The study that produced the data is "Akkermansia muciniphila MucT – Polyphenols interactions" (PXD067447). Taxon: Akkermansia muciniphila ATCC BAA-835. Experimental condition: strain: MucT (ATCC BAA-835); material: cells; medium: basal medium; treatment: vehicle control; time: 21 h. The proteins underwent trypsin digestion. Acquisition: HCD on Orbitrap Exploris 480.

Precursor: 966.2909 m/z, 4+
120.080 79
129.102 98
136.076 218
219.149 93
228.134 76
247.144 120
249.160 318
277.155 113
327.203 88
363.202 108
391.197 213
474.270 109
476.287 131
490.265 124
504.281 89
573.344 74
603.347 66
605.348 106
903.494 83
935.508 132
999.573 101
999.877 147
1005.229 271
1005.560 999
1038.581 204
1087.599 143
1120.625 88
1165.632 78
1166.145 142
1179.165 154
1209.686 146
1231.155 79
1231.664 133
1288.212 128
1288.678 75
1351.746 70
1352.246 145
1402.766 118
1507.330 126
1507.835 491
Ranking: {"IYGGLVFVPLTGALMGEINKLSKNHPPLNLVEATQK": "90%"}
Calculated mass: 3861.1227 Da
Share of listed intensity explained: 44%
Bond coverage: 9 of 35
Protein match: Trypsin-like protein serine protease typically periplasmic contain C-terminal PDZ domain-like protein (Amuc_0670, B2UPX2)
Location: 393-428
Taxon: Akkermansia muciniphila
Observed mass: 3861.134 Da
Interpreted peaks:
immonium F	120.080
y1-H2O	129.102
immonium Y	136.076
internal GGL	228.134
a2	249.160
b2	277.155
internal NLV	327.203
a4	363.202
b4	391.197
a5	476.287
b5	504.281
b6	603.347
y11²⁺	605.348
y28³⁺	1005.229
y21²⁺	1165.632
y11	1209.686
y22²⁺	1231.155
y22²⁺+i	1231.664
y25²⁺	1351.746
y25²⁺+i	1352.246
y28²⁺	1507.330